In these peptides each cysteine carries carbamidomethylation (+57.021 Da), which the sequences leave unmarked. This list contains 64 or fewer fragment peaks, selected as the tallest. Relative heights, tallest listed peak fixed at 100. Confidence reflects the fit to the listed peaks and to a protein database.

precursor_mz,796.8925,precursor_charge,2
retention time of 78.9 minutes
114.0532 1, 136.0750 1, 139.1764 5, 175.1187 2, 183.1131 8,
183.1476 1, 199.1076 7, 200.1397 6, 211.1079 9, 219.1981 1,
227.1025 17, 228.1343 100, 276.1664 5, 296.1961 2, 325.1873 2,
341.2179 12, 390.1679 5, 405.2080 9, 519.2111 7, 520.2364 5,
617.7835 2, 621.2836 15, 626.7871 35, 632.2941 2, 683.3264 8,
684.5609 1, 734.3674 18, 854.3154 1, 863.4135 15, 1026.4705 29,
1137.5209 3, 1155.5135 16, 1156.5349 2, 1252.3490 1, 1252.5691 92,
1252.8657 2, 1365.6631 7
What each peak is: 175.1187 y(1) | 276.1664 y(2) | 405.2080 y(3) | 520.2364 y(4) | 621.2836 y(5) | 734.3674 y(6) | 863.4135 y(7) | 1026.4705 y(8) | 1155.5135 y(9) | 1252.5691 y(10) | 626.7871 y(10) 2+ | 1365.6631 y(11) | 683.3264 y(11) 2+ | 228.1343 b(2) | 341.2179 b(3) | 617.7835 y(10)-H2O 2+ | 211.1079 b(2)-NH3 | 200.1397 a(2) | 199.1076 int. PE-CO | 227.1025 int. PE | 325.1873 int. NLP | 390.1679 int. PEY | 519.2111 int. PEYE | 632.2941 int. PEYEI | 136.0750 Y immonium
Matches:
  LNLPEYEITDETR, 0.99
Modified residues: none; Chemical formula: C69H109N17O26; Theoretical neutral mass: 1591.7730 Da; Source protein: Chemotaxis protein CheW (cheW, P39802); Protein's organism: Bacillus subtilis; Measured neutral mass: 1591.770 Da

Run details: Organisms in this study: Escherichia coli and Bacillus subtilis subsp. subtilis 6051-HGW. Sample details: strain: ATCC 6051; material: cells; medium: Bacillus minimal medium with glucose; treatment: glucose-2-13C labeling; dose: 0% 13C2 glucose (natural abundance). Digested with trypsin. Note that the data were acquired on Q Exactive Plus with HCD fragmentation.